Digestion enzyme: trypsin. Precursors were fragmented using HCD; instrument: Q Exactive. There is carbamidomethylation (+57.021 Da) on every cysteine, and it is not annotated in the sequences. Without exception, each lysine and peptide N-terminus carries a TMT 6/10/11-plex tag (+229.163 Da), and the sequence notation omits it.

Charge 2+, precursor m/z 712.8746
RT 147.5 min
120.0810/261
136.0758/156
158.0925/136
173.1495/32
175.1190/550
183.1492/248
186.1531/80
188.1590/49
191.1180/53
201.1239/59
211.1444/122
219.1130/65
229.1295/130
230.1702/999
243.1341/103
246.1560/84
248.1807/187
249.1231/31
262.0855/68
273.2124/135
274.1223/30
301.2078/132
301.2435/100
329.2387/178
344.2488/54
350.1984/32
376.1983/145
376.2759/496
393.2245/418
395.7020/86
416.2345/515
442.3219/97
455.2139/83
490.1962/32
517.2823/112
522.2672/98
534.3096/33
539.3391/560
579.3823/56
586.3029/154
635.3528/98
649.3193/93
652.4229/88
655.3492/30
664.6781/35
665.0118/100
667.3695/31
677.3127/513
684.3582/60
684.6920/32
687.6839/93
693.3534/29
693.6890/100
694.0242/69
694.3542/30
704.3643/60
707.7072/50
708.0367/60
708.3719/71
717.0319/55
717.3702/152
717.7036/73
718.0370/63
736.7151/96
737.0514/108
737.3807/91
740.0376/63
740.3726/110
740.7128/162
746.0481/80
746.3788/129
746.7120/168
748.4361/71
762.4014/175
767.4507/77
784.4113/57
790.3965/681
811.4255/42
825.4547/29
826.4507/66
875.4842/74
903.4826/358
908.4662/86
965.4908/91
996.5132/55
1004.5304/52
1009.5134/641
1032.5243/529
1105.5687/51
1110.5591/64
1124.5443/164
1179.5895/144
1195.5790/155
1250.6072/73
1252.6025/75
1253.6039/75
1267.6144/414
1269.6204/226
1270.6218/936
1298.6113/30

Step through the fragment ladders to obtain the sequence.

Precursor neutral mass is 1423.735 Da (m/z 712.8746, charge state 2+).

Starting from water plus a proton (19.018), the y series reads from the C-terminus:
y1 175.1190: +156.1012 = R
y2 246.1560: +71.0370 = A
y3 393.2245: +147.0685 = F
y4 522.2672: +129.0427 = E
y5 635.3528: +113.0856 = L/I
y6 748.4361: +113.0833 = L/I
y7 908.4662: +160.0301 = C(+57.02)
y8 1009.5134: +101.0472 = T
y9 1124.5443: +115.0309 = D
The last y ion falls 300.20 short of MH+, which corresponds to A with the terminal +229.16

b series, reading in from the N-terminus, initial value a proton (1.007):
b1 301.2078: +300.2005 = A with the terminal +229.16
b2 416.2345: +115.0267 = D
b3 517.2823: +101.0478 = T
b4 677.3127: +160.0304 = C(+57.02)
b5 790.3965: +113.0838 = L/I
b6 903.4826: +113.0861 = L/I
b7 1032.5243: +129.0417 = E
b8 1179.5895: +147.0652 = F
Spacing between the final b ion and MH+ minus water: 227.14 = a mass that would fit A + R, or L/I + N, or Q + V

Peptide: ADTCLLEFAR | calculated mass: 1423.733 Da. These steps cannot tell L from I.

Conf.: 99%
Assigned peaks: 175.1190 -> y1; 246.1560 -> y2; 393.2245 -> y3; 522.2672 -> y4; 635.3528 -> y5; 748.4361 -> y6; 908.4662 -> y7; 1009.5134 -> y8; 1124.5443 -> y9; 301.2078 -> b1; 416.2345 -> b2; 517.2823 -> b3; 677.3127 -> b4; 790.3965 -> b5; 903.4826 -> b6; 1032.5243 -> b7; 1179.5895 -> b8; 158.0925 -> y1-NH3; 229.1295 -> y2-NH3; 376.1983 -> y3-NH3; 273.2124 -> a1; 649.3193 -> a4; 762.4014 -> a5; 875.4842 -> a6; 1004.5304 -> a7; 704.3643 -> precursor-NH3(2+); 490.1962 -> int. DTCL; 120.0810 -> imm F; 230.1702 -> tag ion